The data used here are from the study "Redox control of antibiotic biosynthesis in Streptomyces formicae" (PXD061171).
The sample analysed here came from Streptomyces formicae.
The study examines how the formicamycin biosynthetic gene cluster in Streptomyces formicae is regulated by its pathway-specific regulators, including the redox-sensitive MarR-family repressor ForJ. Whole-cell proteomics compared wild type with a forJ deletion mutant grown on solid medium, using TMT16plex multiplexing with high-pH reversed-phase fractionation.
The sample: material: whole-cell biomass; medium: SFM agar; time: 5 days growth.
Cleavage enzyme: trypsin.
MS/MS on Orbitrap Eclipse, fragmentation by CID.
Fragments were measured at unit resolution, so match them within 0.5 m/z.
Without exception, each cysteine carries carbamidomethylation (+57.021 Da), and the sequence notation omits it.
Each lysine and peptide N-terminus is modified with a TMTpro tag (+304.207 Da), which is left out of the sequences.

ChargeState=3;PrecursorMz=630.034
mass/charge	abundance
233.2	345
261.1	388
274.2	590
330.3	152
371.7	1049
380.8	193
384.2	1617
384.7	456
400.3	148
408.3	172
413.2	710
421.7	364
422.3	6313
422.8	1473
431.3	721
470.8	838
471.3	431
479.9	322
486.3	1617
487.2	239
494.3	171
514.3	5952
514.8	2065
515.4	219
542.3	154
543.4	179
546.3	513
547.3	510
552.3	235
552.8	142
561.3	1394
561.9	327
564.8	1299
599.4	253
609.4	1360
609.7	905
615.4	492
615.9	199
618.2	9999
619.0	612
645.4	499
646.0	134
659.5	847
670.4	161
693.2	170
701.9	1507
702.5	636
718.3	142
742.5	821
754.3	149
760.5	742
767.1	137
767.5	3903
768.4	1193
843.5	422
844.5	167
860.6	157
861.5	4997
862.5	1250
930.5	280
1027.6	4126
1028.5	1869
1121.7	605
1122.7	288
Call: ALGLTTPYPALPDVR (prob. 99%)
Modified residues: only the fixed ones | Chemical formula: C81[13C]7H143N19[15N]2O24 | Share of listed intensity explained: 57% | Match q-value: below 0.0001 | Precursor neutral mass: 1887.080 Da | Order taken from the database: A1-G3, P12-D13, V14-R15
Peak labels: {"274.2": "y2", "486.3": "y4", "599.4": "y5", "670.4": "y6", "767.5": "y7", "384.2": "y7(2+)", "930.5": "y8", "1027.6": "y9", "514.3": "y9(2+)", "564.8": "y10(2+)", "615.4": "y11(2+)", "546.3": "b3", "659.5": "b4", "760.5": "b5", "861.5": "b6", "479.9": "b7(2+)", "1121.7": "b8", "561.3": "b8(2+)", "609.7": "b9(2+)", "645.4": "b10(2+)", "701.9": "b11(2+)", "742.5": "b5-18", "843.5": "b6-18", "470.8": "b7-18(2+)", "552.3": "b8-18(2+)", "487.2": "y4 isotope", "768.4": "y7 isotope", "844.5": "b6-18 isotope", "862.5": "b6 isotope", "1028.5": "y9 isotope", "1122.7": "b8 isotope"}